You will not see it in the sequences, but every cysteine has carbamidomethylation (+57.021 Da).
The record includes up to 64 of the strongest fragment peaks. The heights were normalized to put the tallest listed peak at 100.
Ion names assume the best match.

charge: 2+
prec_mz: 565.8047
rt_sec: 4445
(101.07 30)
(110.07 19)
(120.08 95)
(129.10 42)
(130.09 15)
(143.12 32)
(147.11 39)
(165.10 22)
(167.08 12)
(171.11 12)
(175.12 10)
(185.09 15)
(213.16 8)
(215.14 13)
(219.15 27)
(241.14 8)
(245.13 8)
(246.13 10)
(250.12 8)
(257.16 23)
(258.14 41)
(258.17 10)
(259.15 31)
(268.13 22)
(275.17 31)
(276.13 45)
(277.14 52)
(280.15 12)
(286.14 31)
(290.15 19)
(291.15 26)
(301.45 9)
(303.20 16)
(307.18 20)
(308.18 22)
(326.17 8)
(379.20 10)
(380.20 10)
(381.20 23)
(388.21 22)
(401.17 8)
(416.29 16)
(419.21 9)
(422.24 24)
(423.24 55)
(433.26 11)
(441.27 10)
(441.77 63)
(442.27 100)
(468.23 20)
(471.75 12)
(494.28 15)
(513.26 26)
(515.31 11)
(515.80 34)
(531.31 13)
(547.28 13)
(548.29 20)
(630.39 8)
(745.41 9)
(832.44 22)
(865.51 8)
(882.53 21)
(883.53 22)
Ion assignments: 147.11 -> y1 +K, 303.20 -> y3 +GV, 416.29 -> y4 +I, 531.31 -> y5 +D, 630.39 -> y6 +V, 745.41 -> y7 +D, 832.44 -> y8 +S, 171.11 -> b2 +GL, 129.10 -> y1-H2O, 130.09 -> y1-NH3, 307.18 -> y6-NH3 2+, 471.75 -> y9-H2O 2+, 143.12 -> a2, 101.07 -> imm. Q
Candidate sequences:
1) GLQSDVDIGVK	99%
Theoretical neutral mass: 1129.5979 Da
Intensity explained: 20%
Bonds covered: 8 of 10
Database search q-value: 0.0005
Neutral mass: 1129.595 Da
Order not fixed by the main ion series: G1-L2, G9-V10

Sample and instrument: The sample is from Sus scrofa domesticus. Proteolytic enzyme: trypsin. Instrument: Q Exactive HF (fragmentation by HCD).